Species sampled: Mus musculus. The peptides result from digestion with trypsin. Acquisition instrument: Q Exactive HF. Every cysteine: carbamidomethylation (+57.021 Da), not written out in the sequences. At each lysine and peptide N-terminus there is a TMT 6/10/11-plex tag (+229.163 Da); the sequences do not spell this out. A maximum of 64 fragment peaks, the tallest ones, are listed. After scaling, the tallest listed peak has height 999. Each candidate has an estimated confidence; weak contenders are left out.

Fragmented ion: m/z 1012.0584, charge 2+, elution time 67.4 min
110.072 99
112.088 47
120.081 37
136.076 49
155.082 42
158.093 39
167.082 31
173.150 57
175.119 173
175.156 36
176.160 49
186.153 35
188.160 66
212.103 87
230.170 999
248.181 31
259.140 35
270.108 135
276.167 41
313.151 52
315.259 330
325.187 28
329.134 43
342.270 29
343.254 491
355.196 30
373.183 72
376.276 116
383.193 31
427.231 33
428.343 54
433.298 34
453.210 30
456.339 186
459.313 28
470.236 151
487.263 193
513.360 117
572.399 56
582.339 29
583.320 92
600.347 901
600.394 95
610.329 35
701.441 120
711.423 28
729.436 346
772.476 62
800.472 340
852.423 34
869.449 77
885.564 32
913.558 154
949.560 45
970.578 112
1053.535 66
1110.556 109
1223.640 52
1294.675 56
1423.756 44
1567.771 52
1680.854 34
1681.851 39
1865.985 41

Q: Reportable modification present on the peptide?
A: No reportable modification.

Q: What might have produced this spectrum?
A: LLGSEALGPSPGDLPNTR [near certain, 99%]

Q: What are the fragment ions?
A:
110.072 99 unassigned
112.088 47 R-NH3 immonium
120.081 37 unassigned
136.076 49 unassigned
155.082 42 int(GP)
158.093 39 y1-NH3+
167.082 31 unassigned
173.150 57 unassigned
175.119 173 y1+
175.156 36 unassigned
176.160 49 unassigned
186.153 35 unassigned
188.160 66 unassigned
212.103 87 int(PN)
230.170 999 tag ion
248.181 31 unassigned
259.140 35 y2-NH3+
270.108 135 int(PGD)
276.167 41 y2+
313.151 52 int(PNT)
315.259 330 a1+
325.187 28 int(LPN)
329.134 43 unassigned
342.270 29 unassigned
343.254 491 b1+
355.196 30 int(LGPS)
373.183 72 y3-NH3+
376.276 116 unassigned
383.193 31 int(PGDL)
427.231 33 unassigned
428.343 54 a2+
433.298 34 unassigned
453.210 30 unassigned
456.339 186 b2+
459.313 28 unassigned
470.236 151 y4-NH3+
487.263 193 y4+
513.360 117 b3+
572.399 56 a4+
582.339 29 y5-H2O+
583.320 92 y5-NH3+
600.347 901 y5+
600.394 95 b4+
610.329 35 unassigned
701.441 120 a5+
711.423 28 b5-H2O+
729.436 346 b5+
772.476 62 a6+
800.472 340 b6+
852.423 34 y8-NH3+
869.449 77 y8+
885.564 32 a7+
913.558 154 b7+
949.560 45 unassigned
970.578 112 b8+
1053.535 66 y10+
1110.556 109 y11+
1223.640 52 y12+
1294.675 56 y13+
1423.756 44 b13+
1567.771 52 y16+
1680.854 34 y17+
1681.851 39 y17+ isotope
1865.985 41 unassigned